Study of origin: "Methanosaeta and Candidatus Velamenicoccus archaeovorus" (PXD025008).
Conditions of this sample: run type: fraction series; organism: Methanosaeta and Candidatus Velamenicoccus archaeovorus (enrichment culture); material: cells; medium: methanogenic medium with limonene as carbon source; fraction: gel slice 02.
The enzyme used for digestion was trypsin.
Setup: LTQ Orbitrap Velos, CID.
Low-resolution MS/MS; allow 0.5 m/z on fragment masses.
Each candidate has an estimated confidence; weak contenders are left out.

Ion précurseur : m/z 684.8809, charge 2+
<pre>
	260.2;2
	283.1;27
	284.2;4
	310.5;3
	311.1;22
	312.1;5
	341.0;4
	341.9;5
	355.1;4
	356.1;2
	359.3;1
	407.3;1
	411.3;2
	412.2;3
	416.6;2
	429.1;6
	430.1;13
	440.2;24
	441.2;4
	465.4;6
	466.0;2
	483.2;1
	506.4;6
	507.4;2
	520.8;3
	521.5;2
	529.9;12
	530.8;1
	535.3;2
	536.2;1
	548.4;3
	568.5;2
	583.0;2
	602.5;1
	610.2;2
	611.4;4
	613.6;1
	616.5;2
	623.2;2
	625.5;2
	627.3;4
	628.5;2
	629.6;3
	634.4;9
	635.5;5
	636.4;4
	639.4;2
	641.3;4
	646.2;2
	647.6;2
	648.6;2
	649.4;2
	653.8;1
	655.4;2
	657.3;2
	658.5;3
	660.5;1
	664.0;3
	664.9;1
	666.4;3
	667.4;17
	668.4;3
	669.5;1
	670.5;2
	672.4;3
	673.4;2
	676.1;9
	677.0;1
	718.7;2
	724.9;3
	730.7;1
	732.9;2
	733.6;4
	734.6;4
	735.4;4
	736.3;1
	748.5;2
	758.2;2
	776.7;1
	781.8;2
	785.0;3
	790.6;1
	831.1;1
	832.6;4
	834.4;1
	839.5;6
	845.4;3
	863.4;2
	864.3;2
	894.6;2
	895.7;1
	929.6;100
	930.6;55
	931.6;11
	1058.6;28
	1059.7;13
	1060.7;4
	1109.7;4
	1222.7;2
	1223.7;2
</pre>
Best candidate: FYEPVVQFVLK
Confidence: 0.99
Formula: C69H101N13O16
Precursor error: -1.2 ppm
Share of listed intensity explained: 63%
Backbone bonds with an ion: 8 of 10
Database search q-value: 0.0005
Residues the ladder does not order: F8-V9, L10-K11
Assigned peaks: [(283.1, "a2"), (311.1, "b2"), (412.2, "a3"), (440.2, "b3"), (441.2, "b3+i"), (465.4, "y8(2+)"), (506.4, "y4"), (507.4, "y4+i"), (529.9, "y9(2+)"), (611.4, "y10(2+)"), (634.4, "y5"), (635.5, "y5+i"), (636.4, "b5"), (676.1, "p-18(2+)"), (733.6, "y6"), (735.4, "b6"), (736.3, "b6+i"), (832.6, "y7"), (845.4, "b7-18"), (863.4, "b7"), (929.6, "y8"), (930.6, "y8+i"), (1058.6, "y9"), (1059.7, "y9+i"), (1109.7, "b9")]